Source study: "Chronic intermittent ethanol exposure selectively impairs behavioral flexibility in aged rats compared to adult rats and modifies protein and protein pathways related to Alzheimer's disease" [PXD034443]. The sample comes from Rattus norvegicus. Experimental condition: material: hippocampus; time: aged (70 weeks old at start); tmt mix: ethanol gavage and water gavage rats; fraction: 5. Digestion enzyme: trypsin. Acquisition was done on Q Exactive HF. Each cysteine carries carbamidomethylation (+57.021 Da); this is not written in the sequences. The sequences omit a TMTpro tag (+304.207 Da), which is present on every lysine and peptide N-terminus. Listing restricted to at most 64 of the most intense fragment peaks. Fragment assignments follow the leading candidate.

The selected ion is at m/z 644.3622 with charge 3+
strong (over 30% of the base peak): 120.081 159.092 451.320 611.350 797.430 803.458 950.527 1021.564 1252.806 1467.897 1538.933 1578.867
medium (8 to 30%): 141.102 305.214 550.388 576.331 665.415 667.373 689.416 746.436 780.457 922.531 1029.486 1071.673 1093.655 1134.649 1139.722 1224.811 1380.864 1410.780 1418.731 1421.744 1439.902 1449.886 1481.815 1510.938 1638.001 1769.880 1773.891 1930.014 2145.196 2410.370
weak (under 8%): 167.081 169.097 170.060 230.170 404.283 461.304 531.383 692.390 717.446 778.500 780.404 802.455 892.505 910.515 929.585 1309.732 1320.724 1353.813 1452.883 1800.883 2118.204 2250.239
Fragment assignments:
* 451.320 = y1 +K
* 611.350 = y2 +C
* 797.430 = y3 +W
* 910.515 = y4 +I
* 404.283 = b1 +V
* 461.304 = b2 +G
* 576.331 = b3 +D
* 689.416 = b4 +I
* 746.436 = b5 +G
* 803.458 = b6 +G
* 950.527 = b7 +F
* 1021.564 = b8 +A
* 1134.649 = b9 +I
* 1320.724 = b10 +W
* 780.404 = y3-NH3
* 892.505 = y4-H2O
* 922.531 = a7
* 120.081 = F immonium
* 159.092 = W immonium
* 305.214 = whole tag
Candidate: VGDIGGFAIWCK, probability 0.99
Modifications: only the fixed ones; Monoisotopic mass: 1930.0632 Da; Taxon: Rattus norvegicus; Observed mass: 1930.065 Da